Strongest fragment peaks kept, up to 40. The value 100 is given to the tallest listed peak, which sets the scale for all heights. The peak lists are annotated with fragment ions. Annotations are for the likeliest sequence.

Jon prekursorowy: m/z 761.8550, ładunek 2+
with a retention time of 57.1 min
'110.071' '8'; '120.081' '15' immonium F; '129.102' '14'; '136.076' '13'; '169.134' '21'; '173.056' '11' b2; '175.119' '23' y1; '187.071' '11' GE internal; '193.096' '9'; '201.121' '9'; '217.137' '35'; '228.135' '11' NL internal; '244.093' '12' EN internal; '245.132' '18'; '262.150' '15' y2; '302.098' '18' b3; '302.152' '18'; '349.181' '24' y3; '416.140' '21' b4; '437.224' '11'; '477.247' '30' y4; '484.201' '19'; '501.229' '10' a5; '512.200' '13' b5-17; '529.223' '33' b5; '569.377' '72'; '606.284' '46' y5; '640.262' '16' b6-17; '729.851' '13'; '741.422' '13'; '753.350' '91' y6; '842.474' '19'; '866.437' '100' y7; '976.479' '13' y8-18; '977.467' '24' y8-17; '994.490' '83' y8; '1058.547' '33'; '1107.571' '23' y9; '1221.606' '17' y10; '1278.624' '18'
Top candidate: DGENLQLFEQSSR, 90%
Modifications: none; Intensity explained: 66%; Cleavages seen: 11 of 12; Protein: Phenylalanine--tRNA ligase, mitochondrial (FARS2, Q08D87); Location: 206-218; Species: Bos taurus; Neutral mass: 1521.695 Da

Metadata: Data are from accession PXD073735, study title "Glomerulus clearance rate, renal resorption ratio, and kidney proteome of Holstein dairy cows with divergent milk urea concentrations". The sample was obtained from Bos taurus. Recorded for this sample: strain: German Holstein; material: kidney cortex and medulla; medium: total mixed ration, 15% crude protein. The proteins were cleaved with trypsin. The experiment used Q Exactive HF as its mass spectrometer.